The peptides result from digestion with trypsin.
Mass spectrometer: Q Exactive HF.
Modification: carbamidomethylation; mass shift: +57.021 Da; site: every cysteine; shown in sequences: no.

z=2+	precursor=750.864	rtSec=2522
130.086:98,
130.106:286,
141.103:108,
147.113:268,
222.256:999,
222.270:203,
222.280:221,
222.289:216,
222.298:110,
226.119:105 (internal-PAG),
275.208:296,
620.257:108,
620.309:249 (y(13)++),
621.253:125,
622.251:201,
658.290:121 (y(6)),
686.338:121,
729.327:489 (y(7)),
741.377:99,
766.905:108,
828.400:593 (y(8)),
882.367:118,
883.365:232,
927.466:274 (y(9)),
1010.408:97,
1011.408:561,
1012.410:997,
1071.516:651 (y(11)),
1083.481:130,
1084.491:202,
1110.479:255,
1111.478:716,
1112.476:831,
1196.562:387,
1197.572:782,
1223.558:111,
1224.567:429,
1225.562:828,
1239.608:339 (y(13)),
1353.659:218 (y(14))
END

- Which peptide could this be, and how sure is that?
  1) FNPAGSVVASGSHDR - 0.99

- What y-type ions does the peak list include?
  y6, y7, y8, y9, y11, y13 and y14.

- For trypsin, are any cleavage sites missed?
  No missed cleavages.

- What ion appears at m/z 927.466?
  What appears at m/z 927.466 is y(9), namely the last 9 residues (VVASGSHDR), charge 1+.